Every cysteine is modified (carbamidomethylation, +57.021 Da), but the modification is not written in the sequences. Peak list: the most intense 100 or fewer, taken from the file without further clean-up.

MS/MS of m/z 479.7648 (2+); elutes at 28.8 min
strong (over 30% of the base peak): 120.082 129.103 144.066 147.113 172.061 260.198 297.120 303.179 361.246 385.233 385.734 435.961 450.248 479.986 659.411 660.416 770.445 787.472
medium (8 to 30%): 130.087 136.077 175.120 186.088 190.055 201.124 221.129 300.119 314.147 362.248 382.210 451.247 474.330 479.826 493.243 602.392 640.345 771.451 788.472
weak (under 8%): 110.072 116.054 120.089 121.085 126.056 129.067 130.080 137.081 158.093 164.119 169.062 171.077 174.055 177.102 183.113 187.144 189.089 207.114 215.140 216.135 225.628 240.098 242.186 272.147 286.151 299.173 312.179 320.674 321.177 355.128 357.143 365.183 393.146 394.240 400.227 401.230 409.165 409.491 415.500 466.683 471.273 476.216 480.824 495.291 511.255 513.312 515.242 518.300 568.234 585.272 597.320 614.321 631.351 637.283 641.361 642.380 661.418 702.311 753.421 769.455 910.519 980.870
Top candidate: [Acetyl]-EQGQITLK
Confidence in the match: high
Theoretical neutral mass: 957.5131 Da | Protein's organism: Homo sapiens | Residues the ladder does not order: none
Fragment matches: y1-H2O 129.103 | y1-NH3 130.087 | a1 144.066 | y1 147.113 | int(QG-CO) 158.093 | b1 172.061 | int(QG) 186.088 | int(IT-CO) 187.144 | int(IT) 215.140 | y2-H2O 242.186 | y2 260.198 | int(GQI) 299.173 | b2 300.119 | int(QGQ) 314.147 | b3 357.143 | y3 361.246 | y3 isotope 362.248 | y7-H2O++ 385.233 | y7-H2O++ isotope 385.734 | y7++ 394.240 | y4 474.330 | y5 602.392 | y6-NH3 642.380 | y6 659.411 | y6 isotope 660.416 | y6 2nd isotope 661.418 | y7-H2O 769.455 | y7-NH3 770.445 | y7-NH3 isotope 771.451 | y7 787.472 | y7 isotope 788.472

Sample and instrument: The sample was obtained from Homo sapiens. The protein sample was treated with trypsin for digestion. Fragment ions were generated by HCD.